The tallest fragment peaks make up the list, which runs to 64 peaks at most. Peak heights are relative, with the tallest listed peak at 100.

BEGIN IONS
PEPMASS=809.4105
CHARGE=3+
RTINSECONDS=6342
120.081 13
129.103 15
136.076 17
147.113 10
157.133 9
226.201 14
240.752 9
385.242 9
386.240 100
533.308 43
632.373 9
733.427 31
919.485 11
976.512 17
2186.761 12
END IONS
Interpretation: IATVLMYLSDVDEGGETVFPAAK
Confidence: 90%
Modified residues: none
Calculated mass: 2425.2087 Da
Precursor error: +0.4 ppm
Matched intensity: 89%
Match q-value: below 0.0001
Protein: procollagen-proline 4-dioxygenase (LOC101245118, A0A3Q7F6M0)
Measured neutral mass: 2425.210 Da
Fragment assignments: 147.11 -> y1 +K; 386.24 -> y4 +PAA; 533.31 -> y5 +F; 632.37 -> y6 +V; 733.43 -> y7 +T; 919.49 -> y9 +GE; 976.51 -> y10 +G; 385.24 -> b4; 129.10 -> y1-H2O; 157.13 -> a2; 120.08 -> imm. F; 136.08 -> imm. Y

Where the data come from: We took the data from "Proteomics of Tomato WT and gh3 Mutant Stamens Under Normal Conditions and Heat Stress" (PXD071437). The origin of the sample is Solanum lycopersicum. Digestion enzyme: trypsin. Which instrument? Q Exactive.